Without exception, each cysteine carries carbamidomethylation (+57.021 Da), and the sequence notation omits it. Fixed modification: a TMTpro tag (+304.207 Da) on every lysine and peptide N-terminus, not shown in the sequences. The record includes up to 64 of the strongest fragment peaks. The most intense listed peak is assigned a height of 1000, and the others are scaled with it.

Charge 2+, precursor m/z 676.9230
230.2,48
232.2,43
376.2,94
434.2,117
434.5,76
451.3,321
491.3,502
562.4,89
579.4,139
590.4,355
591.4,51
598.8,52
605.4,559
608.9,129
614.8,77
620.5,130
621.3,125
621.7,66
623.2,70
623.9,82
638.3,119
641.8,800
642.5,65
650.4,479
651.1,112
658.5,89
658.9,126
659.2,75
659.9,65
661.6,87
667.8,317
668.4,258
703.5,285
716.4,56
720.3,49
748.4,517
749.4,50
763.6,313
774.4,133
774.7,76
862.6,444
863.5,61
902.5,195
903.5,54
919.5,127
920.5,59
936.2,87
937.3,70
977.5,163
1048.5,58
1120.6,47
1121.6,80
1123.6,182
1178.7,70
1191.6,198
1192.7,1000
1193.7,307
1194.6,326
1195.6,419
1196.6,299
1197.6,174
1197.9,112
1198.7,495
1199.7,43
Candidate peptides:
1. ADVIAQK - 99%
Molecular formula: C48[13C]14H107N11[15N]4O17
Mass error: -0.4 ppm
Backbone bonds with an ion: 6 of 6
Labelled peaks:
* 376.2 = b1+
* 451.3 = y1+
* 491.3 = b2+
* 562.4 = a3+ or y2-NH3+
* 579.4 = y2+
* 590.4 = b3+
* 591.4 = b3+ iso1
* 650.4 = y3+
* 667.8 = prec-H2O++
* 703.5 = b4+
* 763.6 = y4+
* 774.4 = b5+
* 862.6 = y5+
* 863.5 = y5+ iso1
* 902.5 = b6+
* 903.5 = b6+ iso1
* 977.5 = y6+

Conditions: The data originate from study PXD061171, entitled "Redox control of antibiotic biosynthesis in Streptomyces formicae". Sampled organism(s): Streptomyces formicae. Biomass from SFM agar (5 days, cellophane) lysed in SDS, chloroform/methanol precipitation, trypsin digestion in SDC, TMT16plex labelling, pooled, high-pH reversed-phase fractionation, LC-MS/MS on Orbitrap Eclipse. Sample conditions: material: whole-cell biomass; medium: SFM agar; time: 5 days growth. Digestion: trypsin. Recorded with CID fragmentation (instrument: Orbitrap Eclipse). Low-resolution MS/MS; allow 0.5 m/z on fragment masses.